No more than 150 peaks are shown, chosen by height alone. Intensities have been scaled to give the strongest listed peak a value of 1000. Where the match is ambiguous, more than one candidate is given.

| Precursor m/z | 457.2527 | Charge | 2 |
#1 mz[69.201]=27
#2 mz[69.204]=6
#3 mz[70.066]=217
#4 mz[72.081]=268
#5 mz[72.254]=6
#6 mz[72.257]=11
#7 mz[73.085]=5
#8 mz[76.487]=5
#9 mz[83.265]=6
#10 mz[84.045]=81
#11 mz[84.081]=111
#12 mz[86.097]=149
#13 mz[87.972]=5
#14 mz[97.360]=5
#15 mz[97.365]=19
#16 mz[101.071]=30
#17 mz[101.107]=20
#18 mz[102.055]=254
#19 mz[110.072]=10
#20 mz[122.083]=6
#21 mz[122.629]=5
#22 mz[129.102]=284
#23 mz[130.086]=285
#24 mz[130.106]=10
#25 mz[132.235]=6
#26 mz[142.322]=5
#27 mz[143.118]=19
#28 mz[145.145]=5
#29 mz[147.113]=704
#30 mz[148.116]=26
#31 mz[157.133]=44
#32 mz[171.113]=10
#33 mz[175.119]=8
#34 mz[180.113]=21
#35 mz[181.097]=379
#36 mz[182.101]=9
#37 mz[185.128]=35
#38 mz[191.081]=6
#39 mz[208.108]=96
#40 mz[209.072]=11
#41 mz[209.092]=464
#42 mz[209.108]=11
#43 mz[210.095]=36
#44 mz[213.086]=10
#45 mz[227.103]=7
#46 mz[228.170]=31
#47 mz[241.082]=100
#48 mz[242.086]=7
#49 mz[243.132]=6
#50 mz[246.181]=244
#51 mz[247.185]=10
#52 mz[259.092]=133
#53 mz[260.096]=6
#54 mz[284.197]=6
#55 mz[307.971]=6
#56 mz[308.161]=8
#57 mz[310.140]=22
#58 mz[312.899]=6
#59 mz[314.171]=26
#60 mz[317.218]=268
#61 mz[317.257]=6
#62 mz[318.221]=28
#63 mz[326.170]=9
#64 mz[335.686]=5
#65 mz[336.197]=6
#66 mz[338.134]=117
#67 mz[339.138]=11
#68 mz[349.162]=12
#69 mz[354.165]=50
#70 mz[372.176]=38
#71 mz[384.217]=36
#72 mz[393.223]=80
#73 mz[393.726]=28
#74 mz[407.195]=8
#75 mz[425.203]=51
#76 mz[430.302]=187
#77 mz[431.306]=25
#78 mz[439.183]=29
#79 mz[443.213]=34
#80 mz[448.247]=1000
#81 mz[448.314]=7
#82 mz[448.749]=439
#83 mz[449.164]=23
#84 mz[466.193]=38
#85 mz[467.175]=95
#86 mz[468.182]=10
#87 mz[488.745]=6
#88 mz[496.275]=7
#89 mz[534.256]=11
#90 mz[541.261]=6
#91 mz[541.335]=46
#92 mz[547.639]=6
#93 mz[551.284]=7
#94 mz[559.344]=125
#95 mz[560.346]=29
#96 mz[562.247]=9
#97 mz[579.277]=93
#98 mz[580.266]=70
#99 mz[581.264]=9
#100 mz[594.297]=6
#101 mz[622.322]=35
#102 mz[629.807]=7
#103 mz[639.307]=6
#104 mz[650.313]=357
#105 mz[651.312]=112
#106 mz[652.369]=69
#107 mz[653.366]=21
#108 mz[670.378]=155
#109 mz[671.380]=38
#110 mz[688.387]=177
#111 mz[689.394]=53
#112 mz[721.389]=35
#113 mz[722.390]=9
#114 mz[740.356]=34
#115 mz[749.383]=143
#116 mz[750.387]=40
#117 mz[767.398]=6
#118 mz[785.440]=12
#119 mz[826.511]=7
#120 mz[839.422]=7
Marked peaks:
m/z 70.066: imm(P)
m/z 72.081: imm(V)
m/z 73.085: imm(V) iso1
m/z 84.045: imm(E-18)
m/z 84.081: imm(K-17)
m/z 86.097: imm(L/I)
m/z 101.071: a1
m/z 101.107: imm(K)
m/z 102.055: imm(E)
m/z 129.102: y1-18
m/z 130.086: y1-17
m/z 130.106: y1-18 iso1
m/z 143.118: int. AV-28
m/z 147.113: y1
m/z 148.116: y1 iso1
m/z 157.133: int. LA-28
m/z 171.113: int. AV
m/z 185.128: int. LA
m/z 208.108: b2-18
m/z 209.092: b2-17
m/z 210.095: b2-17 iso1
m/z 227.103: int. PE
m/z 228.170: y2-18
m/z 241.082: int. EE-18
m/z 242.086: int. EE-18 iso1
m/z 243.132: int. EL
m/z 246.181: y2
m/z 247.185: y2 iso1
m/z 259.092: int. EE
m/z 260.096: int. EE iso1
m/z 284.197: int. LAV
m/z 314.171: int. ELA
m/z 317.218: y3
m/z 318.221: y3 iso1
m/z 338.134: b3-17
m/z 339.138: b3-17 iso1
m/z 354.165: int. EEL-18
m/z 372.176: int. EEL
m/z 384.217: y7-18^2+
m/z 393.223: y7^2+
m/z 393.726: y7^2+ iso1
m/z 430.302: y4
m/z 431.306: y4 iso1
m/z 443.213: int. EELA
m/z 448.247: precursor-18^2+
m/z 448.749: precursor-18^2+ iso1
m/z 466.193: b4-18
m/z 467.175: b4-17
m/z 468.182: b4-17 iso1
m/z 541.335: y5-18
m/z 559.344: y5
m/z 560.346: y5 iso1
m/z 579.277: b5-18
m/z 580.266: b5-17
m/z 581.264: b5-17 iso1
m/z 650.313: b6-18
m/z 651.312: b6-18 iso1
m/z 670.378: y6-18
m/z 671.380: y6-18 iso1
m/z 688.387: y6
m/z 689.394: y6 iso1
m/z 749.383: b7-18
m/z 750.387: b7-18 iso1
m/z 767.398: b7
m/z 785.440: y7
Sequences that fit:
1. QPEELAVK, probability 0.99
Molecular formula: C40H68N10O14
Precursor mass error: -0.9 ppm
Matched intensity: 88%
Bonds covered: 7 of 7
Observed mass: 912.491 Da
Residues the ladder does not order: none

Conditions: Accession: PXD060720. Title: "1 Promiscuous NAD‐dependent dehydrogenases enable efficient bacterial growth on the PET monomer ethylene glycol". Sample organism: Paracoccus denitrificans SD1. The sample: material: cells. The digesting enzyme was trypsin. The mass spectrometer used was Orbitrap Exploris 480, with HCD as the fragmentation method.